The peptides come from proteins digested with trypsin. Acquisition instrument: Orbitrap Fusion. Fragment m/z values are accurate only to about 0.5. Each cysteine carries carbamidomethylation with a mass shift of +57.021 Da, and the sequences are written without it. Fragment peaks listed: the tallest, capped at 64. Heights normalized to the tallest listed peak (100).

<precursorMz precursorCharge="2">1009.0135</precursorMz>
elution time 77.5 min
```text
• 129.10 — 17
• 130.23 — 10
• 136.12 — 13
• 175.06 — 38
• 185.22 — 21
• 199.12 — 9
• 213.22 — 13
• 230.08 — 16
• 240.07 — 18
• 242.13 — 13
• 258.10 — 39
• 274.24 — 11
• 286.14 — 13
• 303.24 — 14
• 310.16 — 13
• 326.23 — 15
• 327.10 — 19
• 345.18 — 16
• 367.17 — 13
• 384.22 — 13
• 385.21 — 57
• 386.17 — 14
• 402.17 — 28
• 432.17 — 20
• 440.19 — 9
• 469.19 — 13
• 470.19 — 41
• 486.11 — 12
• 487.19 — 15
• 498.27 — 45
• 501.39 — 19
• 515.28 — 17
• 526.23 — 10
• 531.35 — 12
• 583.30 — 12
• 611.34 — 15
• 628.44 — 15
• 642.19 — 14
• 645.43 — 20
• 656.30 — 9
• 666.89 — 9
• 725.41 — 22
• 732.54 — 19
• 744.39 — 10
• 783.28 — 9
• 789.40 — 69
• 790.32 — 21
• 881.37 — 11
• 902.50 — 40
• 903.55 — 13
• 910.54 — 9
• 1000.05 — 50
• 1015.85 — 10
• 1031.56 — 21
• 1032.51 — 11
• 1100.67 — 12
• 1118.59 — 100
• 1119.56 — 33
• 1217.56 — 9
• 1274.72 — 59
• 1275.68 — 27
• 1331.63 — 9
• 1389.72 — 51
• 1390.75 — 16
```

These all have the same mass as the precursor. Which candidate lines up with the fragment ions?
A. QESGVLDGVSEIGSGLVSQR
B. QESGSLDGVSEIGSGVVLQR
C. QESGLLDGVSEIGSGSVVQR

C, namely QESGLLDGVSEIGSGSVVQR. Matched b and y ion counts: 6 for A, 6 for B and 17 for C.

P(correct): 99%
Fragment ions: 1118.59 is y11+; 789.40 is y8+; 1274.72 is y13+; 385.21 is b4-NH3+ or y3-NH3+; 1389.72 is y14+; 1000.05 is p-H2O++; 498.27 is b5-NH3+; 902.50 is y9+; 258.10 is b2+; 175.06 is y1+; 1119.56 is y11+ iso1; 402.17 is b4+ or y3+; 1275.68 is y13+ iso1; 725.41 is b7-H2O+; 790.32 is y8+ iso1; 1031.56 is y10+; 645.43 is y6+; 501.39 is y4+; 732.54 is y7+; 327.10 is b3-H2O+; 240.07 is b2-H2O+; 515.28 is b5+; 345.18 is b3+; 230.08 is a2+; 1390.75 is y14+ iso1; 611.34 is b6-NH3+; 628.44 is b6+ or y6-NH3+; 487.19 is a5+; 303.24 is y2+; 384.22 is y3-H2O+ or b4-H2O+; 286.14 is y2-NH3+; 903.55 is y9+ iso1; 881.37 is b9-H2O+; 1032.51 is y10+ iso1; 1217.56 is y12+; 783.28 is b8-NH3+